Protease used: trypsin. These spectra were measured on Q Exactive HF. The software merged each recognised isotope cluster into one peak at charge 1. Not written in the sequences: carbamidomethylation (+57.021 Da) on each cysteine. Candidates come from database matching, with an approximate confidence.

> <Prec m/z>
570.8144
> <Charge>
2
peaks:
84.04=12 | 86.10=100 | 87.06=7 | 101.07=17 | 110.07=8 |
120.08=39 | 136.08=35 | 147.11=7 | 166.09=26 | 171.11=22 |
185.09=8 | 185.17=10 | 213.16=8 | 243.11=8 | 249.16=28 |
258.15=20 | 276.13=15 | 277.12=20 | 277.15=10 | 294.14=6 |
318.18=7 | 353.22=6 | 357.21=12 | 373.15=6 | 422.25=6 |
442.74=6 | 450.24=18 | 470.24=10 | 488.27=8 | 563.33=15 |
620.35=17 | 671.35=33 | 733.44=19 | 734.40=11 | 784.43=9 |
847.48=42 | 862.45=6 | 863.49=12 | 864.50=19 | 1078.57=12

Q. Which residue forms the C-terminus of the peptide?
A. Phenylalanine [F].

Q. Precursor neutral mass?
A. Multiplying (m/z − 1.00728) by 2 gives a neutral mass of 1139.614 Da.

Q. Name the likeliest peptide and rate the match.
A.
1. LGAAHLGLNQF, 90%

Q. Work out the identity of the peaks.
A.
84.04 imm Q-NH3
86.10 imm L/I
87.06 imm N
101.07 imm Q
110.07 imm H
120.08 imm F
166.09 y1
171.11 b2
243.11 internal-NQ
276.13 y2-H2O
277.12 y2-NH3
294.14 y2
422.25 a5
450.24 b5
488.27 b10++
563.33 b6
620.35 b7
733.44 b8
847.48 b9

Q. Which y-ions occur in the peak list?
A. y1 and y2.

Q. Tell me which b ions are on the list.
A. b2, b5, b6, b7, b8, b9 and b10.